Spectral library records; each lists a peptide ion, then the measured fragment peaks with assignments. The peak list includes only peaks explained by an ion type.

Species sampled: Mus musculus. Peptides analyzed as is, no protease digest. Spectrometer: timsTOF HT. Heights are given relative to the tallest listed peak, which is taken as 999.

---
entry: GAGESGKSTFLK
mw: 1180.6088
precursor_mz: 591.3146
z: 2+
mz_values: [274.105, 527.282, 562.811, 582.807, 595.355, 757.347, 780.464, 867.508, 922.431, 1053.552]
intensity_values: [539, 630, 336, 324, 528, 332, 999, 603, 392, 309]
ann: ["GES internal", "y10 2+", "y11 2+", "prec-NH3 2+", "y5", "b9-H2O", "y7", "y8", "b10", "y10"]
How sure: 0.99